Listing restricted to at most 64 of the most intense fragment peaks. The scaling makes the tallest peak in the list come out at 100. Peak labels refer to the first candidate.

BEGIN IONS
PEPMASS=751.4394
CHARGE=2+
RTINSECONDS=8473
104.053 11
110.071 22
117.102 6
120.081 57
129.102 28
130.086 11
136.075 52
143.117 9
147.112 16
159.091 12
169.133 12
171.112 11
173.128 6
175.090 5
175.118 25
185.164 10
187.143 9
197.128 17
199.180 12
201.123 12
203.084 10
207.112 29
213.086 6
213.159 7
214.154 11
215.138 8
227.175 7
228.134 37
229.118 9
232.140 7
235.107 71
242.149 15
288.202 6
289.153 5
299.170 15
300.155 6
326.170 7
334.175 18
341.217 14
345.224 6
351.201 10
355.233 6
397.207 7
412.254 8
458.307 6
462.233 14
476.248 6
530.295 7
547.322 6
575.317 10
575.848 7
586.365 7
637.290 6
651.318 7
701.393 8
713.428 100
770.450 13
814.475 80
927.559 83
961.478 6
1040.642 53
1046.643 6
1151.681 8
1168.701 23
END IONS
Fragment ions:
  175.118 y1 +R
  232.140 y2 +G
  345.224 y3 +L
  458.307 y4 +L
  713.428 y7 +PAS
  814.475 y8 +T
  927.559 y9 +L
  1040.642 y10 +L
  1168.701 y11 +Q
  235.107 b2 +YA
  334.175 b3 +V
  462.233 b4 +Q
  575.317 b5 +L
  1151.681 y11-NH3
  575.848 y11-H2O 2+
  207.112 a2
  547.322 a5
  143.117 internal AV-CO
  171.112 internal AV
  173.128 internal SL-CO
  187.143 internal LT-CO
  197.128 internal LT-H2O
  199.180 internal LL-CO
  201.123 internal SL
  214.154 internal QL-CO
  215.138 internal LT
  227.175 internal LL
  228.134 internal VQ
  242.149 internal QL
  299.170 internal AVQ
  341.217 internal VQL
  355.233 internal QLL
  412.254 internal AVQL
  136.075 imm(Y)
Suggested sequence: YAVQLLTPASLLGR
ID confidence: confident, 99%
Mods: none; Calculated monoisotopic mass: 1500.8664 Da; Precursor mass error: -1.4 ppm; Matched intensity: 71%; Bonds covered: 10 of 13; Source protein: RuvB-like helicase (RUVBL1, A0A671W2D9); Position in protein: 456-469; Taxon: Sparus aurata

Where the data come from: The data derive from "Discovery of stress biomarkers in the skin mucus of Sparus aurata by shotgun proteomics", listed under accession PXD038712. Sample from Sparus aurata. Sample conditions: material: skin mucus; treatment: hypoxia. The digestion used trypsin. Mass spectrometer used: Q Exactive.